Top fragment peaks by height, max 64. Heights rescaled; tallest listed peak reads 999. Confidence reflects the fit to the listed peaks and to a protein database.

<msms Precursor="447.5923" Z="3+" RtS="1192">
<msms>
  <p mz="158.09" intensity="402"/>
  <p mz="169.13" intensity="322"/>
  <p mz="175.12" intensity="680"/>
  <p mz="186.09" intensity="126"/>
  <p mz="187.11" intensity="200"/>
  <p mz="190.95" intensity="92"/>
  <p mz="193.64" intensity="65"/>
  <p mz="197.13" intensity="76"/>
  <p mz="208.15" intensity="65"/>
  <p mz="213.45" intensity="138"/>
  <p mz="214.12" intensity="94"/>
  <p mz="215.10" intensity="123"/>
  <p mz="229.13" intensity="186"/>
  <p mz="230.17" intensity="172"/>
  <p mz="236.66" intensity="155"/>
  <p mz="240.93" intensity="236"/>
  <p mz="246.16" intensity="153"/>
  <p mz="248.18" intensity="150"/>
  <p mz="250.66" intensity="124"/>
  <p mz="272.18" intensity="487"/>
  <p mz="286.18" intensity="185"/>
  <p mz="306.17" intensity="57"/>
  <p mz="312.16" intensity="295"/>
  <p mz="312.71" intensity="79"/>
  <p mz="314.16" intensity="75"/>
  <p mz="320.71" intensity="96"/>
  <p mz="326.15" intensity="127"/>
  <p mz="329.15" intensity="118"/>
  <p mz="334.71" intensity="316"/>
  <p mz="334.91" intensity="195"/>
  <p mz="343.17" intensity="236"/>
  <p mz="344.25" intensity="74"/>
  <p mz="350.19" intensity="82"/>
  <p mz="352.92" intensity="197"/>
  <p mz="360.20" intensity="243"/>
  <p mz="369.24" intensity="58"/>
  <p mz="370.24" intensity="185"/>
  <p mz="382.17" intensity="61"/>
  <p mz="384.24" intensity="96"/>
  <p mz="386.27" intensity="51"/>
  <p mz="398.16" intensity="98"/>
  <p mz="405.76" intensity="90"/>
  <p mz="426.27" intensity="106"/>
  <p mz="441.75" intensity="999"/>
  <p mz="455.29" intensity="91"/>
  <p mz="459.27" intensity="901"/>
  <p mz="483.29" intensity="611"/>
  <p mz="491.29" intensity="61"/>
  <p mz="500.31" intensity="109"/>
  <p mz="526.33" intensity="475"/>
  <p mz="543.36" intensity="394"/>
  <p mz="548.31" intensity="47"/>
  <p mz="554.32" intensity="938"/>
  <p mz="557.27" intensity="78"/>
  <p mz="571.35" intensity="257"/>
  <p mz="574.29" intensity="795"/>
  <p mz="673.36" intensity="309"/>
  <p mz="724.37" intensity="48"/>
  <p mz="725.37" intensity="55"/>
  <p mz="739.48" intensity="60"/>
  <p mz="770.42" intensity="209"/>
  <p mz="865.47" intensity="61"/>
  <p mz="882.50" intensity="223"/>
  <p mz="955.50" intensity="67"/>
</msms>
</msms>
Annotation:
  175.12 y1
  246.16 y2
  360.20 y3
  459.27 y4
  574.29 y5
  673.36 y6
  770.42 y7
  955.50 y10
  386.27 b1
  193.64 b1 2+
  500.31 b3
  250.66 b3 2+
  571.35 b4
  286.18 b4 2+
  334.71 b5 2+
  384.24 b6 2+
  882.50 b7
  441.75 b7 2+
  491.29 b8 2+
  548.31 b9 2+
  158.09 y1-NH3
  229.13 y2-NH3
  343.17 y3-NH3
  557.27 y5-NH3
  426.27 b2-NH3
  483.29 b3-NH3
  554.32 b4-NH3
  865.47 b7-NH3
  543.36 a4
  169.13 internal PV-CO
  186.09 internal NA
  187.11 internal VD-CO
  197.13 internal PV
  214.12 internal VN
  215.10 internal VD
  312.16 internal PVD
  329.15 internal DVN
  230.17 whole tag
Sequence: [+229.1629]-RGGAPVDVNAR
Posterior probability: 0.99
Competing matches: none in contention
Chemical formula: C53[13C]4H98N19[15N]O17
Calculated monoisotopic mass: 1339.7523 Da
Error: +2.0 ppm
Share of listed intensity explained: 75%
Cleavages seen: 9 of 10

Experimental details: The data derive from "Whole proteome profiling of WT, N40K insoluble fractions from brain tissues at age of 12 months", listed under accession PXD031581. The sample material stems from Mus musculus. Sample details: run type: fraction series; material: hippocampus; time: 12 months of age; extract: RIPA-insoluble fraction (8 M urea, 2% SDS); tmt mix: wild type and N40K transgenic; fraction: 28. Peptides were generated by digestion with trypsin. Recorded with HCD fragmentation (instrument: Q Exactive HF).